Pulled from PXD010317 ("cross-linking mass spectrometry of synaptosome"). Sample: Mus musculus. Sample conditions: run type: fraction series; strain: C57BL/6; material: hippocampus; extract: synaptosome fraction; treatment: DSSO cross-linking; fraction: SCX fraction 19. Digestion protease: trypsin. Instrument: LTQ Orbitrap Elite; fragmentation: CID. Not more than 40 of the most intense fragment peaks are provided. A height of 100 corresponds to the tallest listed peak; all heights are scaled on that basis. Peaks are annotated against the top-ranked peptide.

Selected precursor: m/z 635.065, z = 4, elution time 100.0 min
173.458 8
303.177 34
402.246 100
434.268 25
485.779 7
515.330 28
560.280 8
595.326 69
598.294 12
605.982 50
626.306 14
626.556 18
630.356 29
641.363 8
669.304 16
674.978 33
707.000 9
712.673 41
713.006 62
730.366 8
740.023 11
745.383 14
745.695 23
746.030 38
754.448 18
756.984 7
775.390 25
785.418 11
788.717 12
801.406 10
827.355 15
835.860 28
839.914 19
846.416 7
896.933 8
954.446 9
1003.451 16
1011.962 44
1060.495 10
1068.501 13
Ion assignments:
303.177	y2
402.246	y3
515.330	y4
630.356	y5
745.383	y6
835.860	y14++
641.363	b5
754.448	b6
434.268	b7++
775.390	b13++
839.914	b14++
560.280	b14+++
896.933	b15++
598.294	b15+++
954.446	b16++
1011.962	b17++
674.978	b17+++
1068.501	b18++
712.673	b18+++
745.695	b19+++
827.355	y14-NH3++
1003.451	b17-NH3++
846.416	precursor+++
713.006	b18+++ isotope
746.030	b19+++ isotope
Top candidate: LREIELLCQEHGQENDDLVQR
Reliability: 0.99
Runners-up: -
Modified residues: none; Molecular formula: C105H173N33O38S; Explained intensity: 72%; Bonds covered: 10 of 20; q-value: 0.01; Source protein: Microtubule-associated protein RP/EB family member 2 (Mapre2, Q8R001); Position in protein: 271-291